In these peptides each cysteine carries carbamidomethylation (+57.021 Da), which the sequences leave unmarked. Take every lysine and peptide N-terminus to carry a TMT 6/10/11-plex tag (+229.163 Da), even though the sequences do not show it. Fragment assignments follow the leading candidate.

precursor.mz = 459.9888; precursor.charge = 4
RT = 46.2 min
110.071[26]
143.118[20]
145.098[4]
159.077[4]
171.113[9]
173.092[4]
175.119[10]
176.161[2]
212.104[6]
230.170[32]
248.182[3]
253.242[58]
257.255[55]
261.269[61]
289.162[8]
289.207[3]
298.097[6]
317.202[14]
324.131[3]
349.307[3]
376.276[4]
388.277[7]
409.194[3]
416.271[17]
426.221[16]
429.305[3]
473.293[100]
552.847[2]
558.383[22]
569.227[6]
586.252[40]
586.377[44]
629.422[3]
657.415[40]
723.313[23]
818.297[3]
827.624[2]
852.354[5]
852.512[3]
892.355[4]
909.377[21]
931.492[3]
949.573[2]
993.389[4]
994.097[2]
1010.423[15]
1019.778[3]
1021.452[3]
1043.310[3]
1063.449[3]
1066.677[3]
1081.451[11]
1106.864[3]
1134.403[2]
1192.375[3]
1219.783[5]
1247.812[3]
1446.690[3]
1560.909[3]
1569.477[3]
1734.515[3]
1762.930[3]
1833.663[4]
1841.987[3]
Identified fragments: 175.119 y1, 289.162 y2, 426.221 y3, 586.252 y4, 723.313 y5, 852.354 y6, 909.377 y7, 1010.423 y8, 1081.451 y9, 317.202 b1, 416.271 b2, 473.293 b3, 586.377 b4, 657.415 b5, 409.194 y3-17, 569.227 y4-17, 892.355 y7-17, 993.389 y8-17, 1063.449 y9-18, 289.207 a1, 388.277 a2, 558.383 a4, 629.422 a5, 143.118 internal GI-28, 145.098 internal AT-28, 159.077 internal TG, 171.113 internal GI, 173.092 internal AT, 298.097 internal HC, 324.131 internal GEH, 110.071 imm. H, 230.170 cleaved tag
Matches:
#1 SVGIAVATGEHCHNR: confident
Modifications: only the fixed ones
Cleavages seen: 14 of 14
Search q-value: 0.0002
Species: Mytilus galloprovincialis

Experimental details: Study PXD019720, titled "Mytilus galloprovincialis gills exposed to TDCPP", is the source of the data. Source species: Mytilus galloprovincialis. Sample details: run type: fraction series; material: gills; mixed conditions: control, solvent control (acetone) and TDCPP 10 µg/L at 7 and 28 days; extract: high pH reversed-phase peptide fraction; fraction: fraction 7. Digestion: trypsin. The peptides were measured on LTQ Orbitrap Elite.